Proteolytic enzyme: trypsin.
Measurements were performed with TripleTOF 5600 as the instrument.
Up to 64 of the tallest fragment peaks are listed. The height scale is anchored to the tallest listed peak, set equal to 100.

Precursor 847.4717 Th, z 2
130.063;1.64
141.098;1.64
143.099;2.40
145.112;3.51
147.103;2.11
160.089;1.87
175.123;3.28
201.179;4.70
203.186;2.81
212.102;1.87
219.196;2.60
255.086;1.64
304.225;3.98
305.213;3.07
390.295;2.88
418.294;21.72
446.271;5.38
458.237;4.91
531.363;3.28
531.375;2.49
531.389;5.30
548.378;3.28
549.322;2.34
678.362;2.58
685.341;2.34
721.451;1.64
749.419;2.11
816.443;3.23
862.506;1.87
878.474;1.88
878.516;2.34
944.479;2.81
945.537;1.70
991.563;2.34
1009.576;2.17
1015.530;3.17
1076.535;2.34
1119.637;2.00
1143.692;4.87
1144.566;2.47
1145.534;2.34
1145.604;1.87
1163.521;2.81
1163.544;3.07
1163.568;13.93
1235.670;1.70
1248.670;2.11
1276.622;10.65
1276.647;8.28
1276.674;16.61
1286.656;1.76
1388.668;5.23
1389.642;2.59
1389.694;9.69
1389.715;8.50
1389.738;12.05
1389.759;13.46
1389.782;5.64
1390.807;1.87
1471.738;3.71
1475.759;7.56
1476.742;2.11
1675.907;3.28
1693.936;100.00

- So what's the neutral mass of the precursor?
  Mass (neutral) 1692.929 Da, computed as (m/z − 1.00728) × 2.

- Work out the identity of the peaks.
  intact tag at 305.213, a1 at 390.295, b1 at 418.294, y4 at 446.271, b2 at 531.375, y7 at 816.443, b5 at 878.474, b6 at 991.563, y9 at 1076.535, b7 at 1119.637, y10-H2O at 1145.534, y10 at 1163.568, b8 at 1248.670, y11 at 1276.647, p at 1693.936

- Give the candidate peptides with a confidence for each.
  #1 (itraq8)-LLSMELQEALSR [0.99]

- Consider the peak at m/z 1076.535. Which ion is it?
  m/z 1076.535 is assigned as y9, that is, the last 9 residues (MELQEALSR), charge 1+.

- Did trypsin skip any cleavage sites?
  None present.

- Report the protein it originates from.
  Protein canopy homolog 4 (Cnpy4, Q8BQ47), residues 49 to 60.

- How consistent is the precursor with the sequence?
  Using the theoretical m/z of 847.4766, one obtains an error of -5.8 ppm.